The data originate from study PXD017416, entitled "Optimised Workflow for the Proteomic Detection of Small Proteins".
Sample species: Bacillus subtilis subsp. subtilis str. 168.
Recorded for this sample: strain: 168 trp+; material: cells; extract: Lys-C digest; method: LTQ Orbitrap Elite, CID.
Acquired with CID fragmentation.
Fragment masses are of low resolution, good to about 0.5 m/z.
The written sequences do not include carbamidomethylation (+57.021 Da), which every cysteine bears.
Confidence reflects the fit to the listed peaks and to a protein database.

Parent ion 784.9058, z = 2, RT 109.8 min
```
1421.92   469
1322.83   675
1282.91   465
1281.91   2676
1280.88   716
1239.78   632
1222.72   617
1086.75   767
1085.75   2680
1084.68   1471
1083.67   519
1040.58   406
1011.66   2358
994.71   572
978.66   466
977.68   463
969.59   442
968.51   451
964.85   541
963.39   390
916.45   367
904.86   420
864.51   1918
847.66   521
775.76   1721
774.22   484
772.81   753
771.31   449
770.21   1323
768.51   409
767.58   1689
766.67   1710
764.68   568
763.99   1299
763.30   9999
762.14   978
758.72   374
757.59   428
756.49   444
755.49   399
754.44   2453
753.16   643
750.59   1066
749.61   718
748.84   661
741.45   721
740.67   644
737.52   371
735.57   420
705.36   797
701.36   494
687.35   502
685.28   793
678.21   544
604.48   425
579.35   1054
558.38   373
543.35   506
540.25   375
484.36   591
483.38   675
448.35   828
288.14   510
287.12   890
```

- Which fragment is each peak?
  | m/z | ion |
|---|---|
| 448.35 | y4 |
| 579.35 | y5 |
| 750.59 | y6 |
| 864.51 | y7 |
| 1011.66 | y8 |
| 1239.78 | y10 |
| 735.57 | y12++ |
| 558.38 | b5 |
| 705.36 | b6 |
| 540.25 | b5-H2O |
| 687.35 | b6-H2O |
| 775.76 | prec-H2O++ |

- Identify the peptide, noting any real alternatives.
  VTEDLFNK(+43.01)MTSLK (confidence 0.90)

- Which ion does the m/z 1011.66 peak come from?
  At m/z 1011.66: y8, corresponding to the last 8 residues (FNKMTSLK), charge 1+.

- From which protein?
  D-3-phosphoglycerate dehydrogenase (serA, P35136), residues 52 to 64.